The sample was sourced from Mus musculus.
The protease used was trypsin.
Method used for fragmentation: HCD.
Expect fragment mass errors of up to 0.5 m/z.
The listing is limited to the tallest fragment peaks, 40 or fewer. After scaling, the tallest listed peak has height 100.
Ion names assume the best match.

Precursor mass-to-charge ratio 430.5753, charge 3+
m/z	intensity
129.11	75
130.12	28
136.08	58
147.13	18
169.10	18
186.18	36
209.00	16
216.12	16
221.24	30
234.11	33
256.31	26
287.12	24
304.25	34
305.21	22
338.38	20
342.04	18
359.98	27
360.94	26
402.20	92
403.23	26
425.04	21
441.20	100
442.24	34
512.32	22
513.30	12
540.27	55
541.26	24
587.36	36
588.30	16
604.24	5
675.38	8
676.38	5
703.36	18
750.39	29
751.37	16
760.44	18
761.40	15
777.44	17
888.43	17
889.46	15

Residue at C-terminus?
K, that is, lysine.

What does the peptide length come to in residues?
11 residues.

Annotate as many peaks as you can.
129.11 is y1-H2O | 136.08 is Y immonium | 147.13 is y1 | 216.12 is y2-H2O | 221.24 is b3++ | 234.11 is y2 | 287.12 is b2-NH3 or y3-H2O | 304.25 is b2 | 305.21 is y3 | 402.20 is y4 | 403.23 is y4 13C | 441.20 is b3 | 442.24 is b3 13C | 512.32 is a4 or y5-H2O | 540.27 is b4 | 541.26 is b4 13C | 587.36 is y6 | 588.30 is y6 13C | 675.38 is a5 | 703.36 is b5 | 750.39 is y7 | 751.37 is y7 13C | 760.44 is b6 | 888.43 is b7

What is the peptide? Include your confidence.
FRHVYGKPASK
Probability correct: 99%